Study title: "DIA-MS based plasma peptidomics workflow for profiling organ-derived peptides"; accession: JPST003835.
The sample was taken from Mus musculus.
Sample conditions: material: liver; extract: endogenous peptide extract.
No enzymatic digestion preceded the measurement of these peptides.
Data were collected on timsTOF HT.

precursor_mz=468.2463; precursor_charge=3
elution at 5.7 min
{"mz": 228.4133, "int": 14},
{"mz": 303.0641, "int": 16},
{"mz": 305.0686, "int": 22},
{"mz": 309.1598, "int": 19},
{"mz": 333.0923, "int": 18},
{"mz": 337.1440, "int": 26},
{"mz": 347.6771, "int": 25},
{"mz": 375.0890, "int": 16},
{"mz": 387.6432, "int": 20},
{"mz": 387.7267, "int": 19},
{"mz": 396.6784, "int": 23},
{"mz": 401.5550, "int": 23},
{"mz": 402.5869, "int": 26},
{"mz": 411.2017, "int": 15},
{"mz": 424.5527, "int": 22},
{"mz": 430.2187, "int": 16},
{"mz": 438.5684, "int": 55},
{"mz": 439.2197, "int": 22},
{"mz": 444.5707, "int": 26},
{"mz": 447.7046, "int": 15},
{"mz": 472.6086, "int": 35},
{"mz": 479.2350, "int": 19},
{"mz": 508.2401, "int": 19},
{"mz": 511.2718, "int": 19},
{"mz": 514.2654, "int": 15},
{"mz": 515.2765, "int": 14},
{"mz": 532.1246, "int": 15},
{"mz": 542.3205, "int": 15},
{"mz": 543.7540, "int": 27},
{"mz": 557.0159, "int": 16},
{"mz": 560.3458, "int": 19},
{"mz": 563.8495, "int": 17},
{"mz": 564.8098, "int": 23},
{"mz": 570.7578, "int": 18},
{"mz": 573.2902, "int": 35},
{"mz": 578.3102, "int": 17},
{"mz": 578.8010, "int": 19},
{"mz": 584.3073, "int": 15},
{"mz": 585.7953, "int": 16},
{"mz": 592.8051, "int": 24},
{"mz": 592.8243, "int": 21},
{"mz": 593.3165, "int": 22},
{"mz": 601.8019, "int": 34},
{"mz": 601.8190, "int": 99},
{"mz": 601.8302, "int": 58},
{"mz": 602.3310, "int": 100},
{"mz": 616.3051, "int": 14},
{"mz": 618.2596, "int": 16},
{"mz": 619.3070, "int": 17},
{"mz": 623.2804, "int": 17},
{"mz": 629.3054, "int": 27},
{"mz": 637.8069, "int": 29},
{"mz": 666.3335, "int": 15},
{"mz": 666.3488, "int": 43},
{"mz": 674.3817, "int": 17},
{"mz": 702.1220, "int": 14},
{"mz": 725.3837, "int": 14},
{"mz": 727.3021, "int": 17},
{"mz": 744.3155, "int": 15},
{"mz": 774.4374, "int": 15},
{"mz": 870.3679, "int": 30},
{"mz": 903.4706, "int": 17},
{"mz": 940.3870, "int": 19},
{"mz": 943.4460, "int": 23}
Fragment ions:
387.7267	y7++
542.3205	y5-H2O+
543.7540	b10++
560.3458	y5+
570.7578	b11-NH3++
592.8243	y11-H2O++
593.3165	y11-NH3++
601.8190	y11++
666.3488	y12++
727.3021	b7-NH3+
744.3155	b7+
774.4374	y7+
903.4706	y8+
940.3870	b9-H2O+
What it could be:
1. AEGNKEDVDKAVK (0.99)
Formula: C58H99N17O23
Theoretical neutral mass: 1401.7100 Da
Precursor error: +5.1 ppm
Matched intensity: 24%
Backbone bonds with an ion: 7 of 12
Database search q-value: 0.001
Protein match: Aldehyde dehydrogenase, mitochondrial (Aldh2, P47738)
Location: 71-83
Taxon: Mus musculus
Observed mass: 1401.717 Da
Stretches of unproven order: G3-K5, D9-K10, A11-K13